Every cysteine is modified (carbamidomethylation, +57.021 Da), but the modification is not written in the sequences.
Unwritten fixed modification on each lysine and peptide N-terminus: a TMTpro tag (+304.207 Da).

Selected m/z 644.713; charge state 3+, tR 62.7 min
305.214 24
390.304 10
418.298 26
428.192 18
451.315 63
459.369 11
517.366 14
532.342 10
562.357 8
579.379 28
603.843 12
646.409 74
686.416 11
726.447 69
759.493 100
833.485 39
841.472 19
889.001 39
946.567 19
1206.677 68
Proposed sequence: IREFIQDFQK
Estimated probability: 99%
PTMs: only the fixed ones
Molecular formula: C77[13C]14H144N18[15N]4O23
Monoisotopic mass: 1931.1126 Da
Share of listed intensity explained: 60%
Assignments: 451.315 (y1 +K), 579.379 (y2 +Q), 726.447 (y3 +F), 841.472 (y4 +D), 418.298 (b1 +I), 1206.677 (b7), 603.843 (b7(2+)), 562.357 (y2-NH3), 686.416 (b3-NH3), 833.485 (b4-NH3), 946.567 (b5-NH3), 390.304 (a1), 305.214 (tag ion)

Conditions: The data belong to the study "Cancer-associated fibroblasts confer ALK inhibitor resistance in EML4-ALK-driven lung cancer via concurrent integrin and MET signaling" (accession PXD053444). The sample is from Homo sapiens. Conditions of this sample: run type: fraction series; extract: whole proteome (no phospho-enrichment); tmt channels: vehicle (DMSO) or ALK inhibitor (AL1), monoculture or coculture with fibroblasts, 4 replicates each; fraction: 22. The proteins had been digested by trypsin. The mass spectrometer used for acquisition was Q Exactive.